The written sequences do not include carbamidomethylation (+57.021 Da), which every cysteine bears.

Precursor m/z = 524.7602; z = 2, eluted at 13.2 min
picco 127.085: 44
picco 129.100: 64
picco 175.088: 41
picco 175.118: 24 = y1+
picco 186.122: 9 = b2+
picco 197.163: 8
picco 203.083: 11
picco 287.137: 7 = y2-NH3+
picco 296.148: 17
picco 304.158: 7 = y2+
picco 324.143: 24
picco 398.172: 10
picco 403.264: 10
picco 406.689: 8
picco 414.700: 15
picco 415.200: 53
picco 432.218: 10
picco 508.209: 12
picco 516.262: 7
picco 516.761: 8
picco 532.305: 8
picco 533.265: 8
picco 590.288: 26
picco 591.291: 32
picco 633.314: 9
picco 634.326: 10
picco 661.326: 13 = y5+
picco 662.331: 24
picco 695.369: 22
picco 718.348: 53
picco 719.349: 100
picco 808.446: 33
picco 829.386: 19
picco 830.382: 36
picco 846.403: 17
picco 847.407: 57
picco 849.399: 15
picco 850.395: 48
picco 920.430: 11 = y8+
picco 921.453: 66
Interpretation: KGAMDELER (highly likely)
Modifications: none
Precursor error: +3.8 ppm
Explained intensity: 7%
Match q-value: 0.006
Source protein: Mothers against decapentaplegic homolog 9 (Smad9, Q9JIW5)
Residues whose order the peaks leave open: A3-M4, D5-L7

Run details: The specimen is from Mus musculus. Sample details: material: liver; extract: carbamyl-lysine peptide immunoenrichment. Peptides were generated by digestion with trypsin. Spectra from Orbitrap Fusion Lumos, fragmentation method HCD.